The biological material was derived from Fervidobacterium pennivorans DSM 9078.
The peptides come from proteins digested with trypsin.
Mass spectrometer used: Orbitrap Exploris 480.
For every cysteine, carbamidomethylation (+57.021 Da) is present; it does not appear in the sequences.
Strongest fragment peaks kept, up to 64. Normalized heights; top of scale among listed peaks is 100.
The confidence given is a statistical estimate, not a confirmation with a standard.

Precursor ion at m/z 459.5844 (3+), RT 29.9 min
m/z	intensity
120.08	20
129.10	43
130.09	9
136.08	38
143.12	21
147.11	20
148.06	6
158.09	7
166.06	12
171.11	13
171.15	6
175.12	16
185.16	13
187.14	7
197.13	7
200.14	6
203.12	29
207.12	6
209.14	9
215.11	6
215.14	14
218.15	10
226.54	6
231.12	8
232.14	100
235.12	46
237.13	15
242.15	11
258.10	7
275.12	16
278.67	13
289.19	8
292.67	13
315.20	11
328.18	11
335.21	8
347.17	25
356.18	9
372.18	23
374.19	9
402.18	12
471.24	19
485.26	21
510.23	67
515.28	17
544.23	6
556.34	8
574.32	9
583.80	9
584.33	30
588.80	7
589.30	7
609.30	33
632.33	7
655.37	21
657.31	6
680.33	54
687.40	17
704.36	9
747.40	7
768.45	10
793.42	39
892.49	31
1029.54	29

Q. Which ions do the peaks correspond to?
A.
mz,ion
175.12,y(1)
232.14,y(2)
347.17,y(3)
510.23,y(4)
609.30,y(5)
680.33,y(6)
793.42,y(7)
892.49,y(8)
1029.54,y(9)
515.28,y(9)^2
583.80,y(10)^2
632.33,y(11)^2
485.26,b(4)
584.33,b(5)
292.67,b(5)^2
768.45,b(7)
158.09,y(1)-NH3
215.11,y(2)-NH3
556.34,a(5)
143.12,AV-CO internal
171.11,AV internal
207.12,PH-CO internal
209.14,HV-CO internal
235.12,PH internal
237.13,HV internal
275.12,HH internal
372.18,PHH internal
374.19,HHV internal
471.24,PHHV internal
655.37,PHHVLA internal
136.08,imm. Y

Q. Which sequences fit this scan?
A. IPHHVLAVYDGR (confidence 0.99)

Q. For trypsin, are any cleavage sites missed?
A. Missed sites: 0.

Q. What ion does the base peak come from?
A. Identity of m/z 232.14: y(2) - the last 2 residues (GR), charge 1+.

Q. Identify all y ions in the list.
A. y1, y2, y3, y4, y5, y6, y7, y8, y9, y10 and y11.